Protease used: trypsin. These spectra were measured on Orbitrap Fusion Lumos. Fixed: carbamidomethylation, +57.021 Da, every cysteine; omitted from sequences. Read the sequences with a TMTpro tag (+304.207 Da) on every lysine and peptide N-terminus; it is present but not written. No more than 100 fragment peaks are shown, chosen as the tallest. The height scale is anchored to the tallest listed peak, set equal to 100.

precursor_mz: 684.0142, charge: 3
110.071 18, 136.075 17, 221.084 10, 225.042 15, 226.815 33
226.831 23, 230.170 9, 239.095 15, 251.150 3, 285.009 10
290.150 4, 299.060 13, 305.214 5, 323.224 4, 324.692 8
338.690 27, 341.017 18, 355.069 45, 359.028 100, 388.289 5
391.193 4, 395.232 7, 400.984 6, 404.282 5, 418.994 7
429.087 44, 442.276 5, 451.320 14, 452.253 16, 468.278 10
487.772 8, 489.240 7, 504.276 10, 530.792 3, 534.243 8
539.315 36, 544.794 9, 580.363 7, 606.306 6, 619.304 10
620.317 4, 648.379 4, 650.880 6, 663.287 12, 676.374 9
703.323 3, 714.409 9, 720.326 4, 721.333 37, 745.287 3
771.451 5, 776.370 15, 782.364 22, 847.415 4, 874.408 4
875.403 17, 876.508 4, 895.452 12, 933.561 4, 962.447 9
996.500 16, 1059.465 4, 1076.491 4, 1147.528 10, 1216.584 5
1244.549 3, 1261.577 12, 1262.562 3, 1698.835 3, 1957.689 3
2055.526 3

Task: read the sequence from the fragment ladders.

The precursor m/z of 684.0142 at charge 3+ translates to a neutral mass of 2049.021 Da.

y ladder, starting at 19.018 for water plus a proton, read from the C-terminus:
y(n) 534.243: +515.225 = an unresolved gap
y(n) 663.287: +129.044 = E
y(n) 776.370: +113.083 = L/I
y(n) 962.447: +186.077 = W
y(n) 1076.491: +114.044 = N
y(n) 1147.528: +71.037 = A
y(n) 1261.577: +114.049 = N
Subtracting the last y ion from MH+: 788.45 = an unresolved gap

b series from the N-terminal end, starting value H+ (1.007):
b1 468.278: +467.271 = Y with the terminal +304.21
b2 539.315: +71.037 = A
b3 676.374: +137.059 = H

Given the precursor mass, the b ion at 676.374 and the y ion at 1261.577 break bonds that are 113.08 apart: L/I

Partial sequence: YAHLNANWLE<gap 515.225>. I and L are not distinguished.

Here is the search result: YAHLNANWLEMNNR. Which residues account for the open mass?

515.225: MNNR, 515.227 by calculation
Total: 2049.018 Da calculated, 2049.021 Da from the precursor.

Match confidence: confident
Interpreted peaks: 534.243: y(4) | 663.287: y(5) | 776.370: y(6) | 962.447: y(7) | 1076.491: y(8) | 1147.528: y(9) | 1261.577: y(10) | 468.278: b(1) | 539.315: b(2) | 676.374: b(3) | 338.690: b(3)^2 | 395.232: b(4)^2 | 452.253: b(5)^2 | 487.772: b(6)^2 | 544.794: b(7)^2 | 1059.465: y(8)-NH3 | 1244.549: y(10)-NH3 | 771.451: b(4)-H2O | 648.379: a(3) | 110.071: imm. H | 136.075: imm. Y | 305.214: whole tag